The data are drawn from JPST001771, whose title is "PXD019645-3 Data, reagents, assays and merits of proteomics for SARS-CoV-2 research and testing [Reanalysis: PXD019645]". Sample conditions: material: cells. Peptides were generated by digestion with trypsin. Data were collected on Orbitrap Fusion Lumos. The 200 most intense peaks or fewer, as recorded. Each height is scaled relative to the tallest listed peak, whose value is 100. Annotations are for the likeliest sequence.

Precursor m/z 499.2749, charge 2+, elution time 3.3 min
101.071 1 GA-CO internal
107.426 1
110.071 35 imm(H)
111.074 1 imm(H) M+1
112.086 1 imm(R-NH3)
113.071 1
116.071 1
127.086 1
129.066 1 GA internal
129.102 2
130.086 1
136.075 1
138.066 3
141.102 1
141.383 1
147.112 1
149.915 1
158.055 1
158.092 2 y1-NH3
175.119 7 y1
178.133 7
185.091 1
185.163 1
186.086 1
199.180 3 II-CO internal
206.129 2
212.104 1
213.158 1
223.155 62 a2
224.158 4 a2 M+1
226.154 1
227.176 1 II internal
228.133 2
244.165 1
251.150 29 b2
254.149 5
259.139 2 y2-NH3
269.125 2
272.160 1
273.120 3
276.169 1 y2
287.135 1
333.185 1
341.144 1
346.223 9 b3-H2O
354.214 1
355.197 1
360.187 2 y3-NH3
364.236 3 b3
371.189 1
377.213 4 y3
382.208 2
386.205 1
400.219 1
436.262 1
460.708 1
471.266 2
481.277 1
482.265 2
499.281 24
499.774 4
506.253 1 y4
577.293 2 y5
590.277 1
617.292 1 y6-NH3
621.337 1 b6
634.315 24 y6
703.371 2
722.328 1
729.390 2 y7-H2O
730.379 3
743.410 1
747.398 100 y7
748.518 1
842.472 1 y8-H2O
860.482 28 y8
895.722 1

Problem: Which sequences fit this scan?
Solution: HIIGAETTR (very strong)

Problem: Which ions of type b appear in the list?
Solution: b2, b3 and b6.

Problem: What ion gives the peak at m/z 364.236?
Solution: The signal at m/z 364.236 corresponds to b3, namely the first 3 residues (HII), charge 1+.

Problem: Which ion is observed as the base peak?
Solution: The m/z 747.398 peak is y7, meaning the last 7 residues (IGAETTR), charge 1+.